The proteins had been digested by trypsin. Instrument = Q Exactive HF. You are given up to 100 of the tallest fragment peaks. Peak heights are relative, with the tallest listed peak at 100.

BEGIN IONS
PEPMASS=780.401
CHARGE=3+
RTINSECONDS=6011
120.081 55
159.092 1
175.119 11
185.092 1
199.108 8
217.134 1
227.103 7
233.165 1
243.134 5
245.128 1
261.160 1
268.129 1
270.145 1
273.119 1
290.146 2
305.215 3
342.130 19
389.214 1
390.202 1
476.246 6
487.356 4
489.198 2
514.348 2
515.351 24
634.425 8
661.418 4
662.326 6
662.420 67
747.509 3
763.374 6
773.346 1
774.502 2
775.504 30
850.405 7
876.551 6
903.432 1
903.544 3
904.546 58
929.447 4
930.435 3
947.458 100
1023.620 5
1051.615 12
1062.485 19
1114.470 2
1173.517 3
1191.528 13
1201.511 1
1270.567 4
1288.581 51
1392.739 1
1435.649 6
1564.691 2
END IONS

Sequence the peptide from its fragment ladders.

The precursor ion at m/z 780.401 carries charge 3+, so its neutral mass is 2338.181 Da.

y ladder, read from the C-terminal end, beginning with water plus a proton (19.018):
y1 175.119: +156.101 = R
y2 290.146: +115.027 = D
y3 389.214: +99.068 = V
y4 476.246: +87.032 = S
y5 662.326: +186.080 = W
y6 763.374: +101.048 = T
y7 850.405: +87.031 = S
y8 947.458: +97.053 = P
y9 1062.485: +115.027 = D
y10 1191.528: +129.043 = E
y11 1288.581: +97.053 = P
y12 1435.649: +147.068 = F
y13 1564.691: +129.042 = E
Delta mass, final y ion to intact peptide (MH+): 774.50 = a gap that this step does not resolve

b series, read from the N-terminus, beginning at a proton (1.007):
b2 515.351: +514.344 = a gap that fits L/I + P, after taking off the terminal +304.21 (order open)
b3 662.420: +147.069 = F
b4 775.504: +113.084 = L/I
b5 904.546: +129.042 = E
b6 1051.615: +147.069 = F
b ion 1392.739: +341.124 = a gap that this step does not resolve

Combined: <gap 514.344>FLEFPEDPSTWSVDR. These steps give only the mass of each gap. Any L could be I.

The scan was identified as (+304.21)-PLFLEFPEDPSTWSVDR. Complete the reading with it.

- (+304.21)-PL: calculated 514.344, observed 514.344
Total: 2338.181 Da calculated, 2338.181 Da from the precursor.

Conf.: almost certain
Fragment assignments: 947.458: y8; 662.420: b3; 904.546: b5; 120.081: immonium F; 1288.581: y11; 775.504: b4; 515.351: b2; 1062.485: y9; 342.130: internal PED; 1191.528: y10; 1051.615: b6; 175.119: y1; 634.425: a3; 199.108: internal PE-CO; 850.405: y7; 227.103: internal PE; 1435.649: y12; 662.326: y5; 876.551: a5; 476.246: y4; 763.374: y6; 1023.620: a6; 243.134: internal LE; 929.447: y8-H2O; 487.356: a2; 1270.567: y11-H2O; 1173.517: y10-H2O; 305.215: whole tag; 747.509: a4; 930.435: y8-NH3; 489.198: internal FPED; 290.146: y2; 1564.691: y13; 185.092: internal PS; 389.214: y3; 217.134: internal FP-CO; 233.165: internal LF-CO; 159.092: immonium W; 273.119: y2-NH3; 245.128: internal FP; 261.160: internal LF; 390.202: internal FLE; 1392.739: b9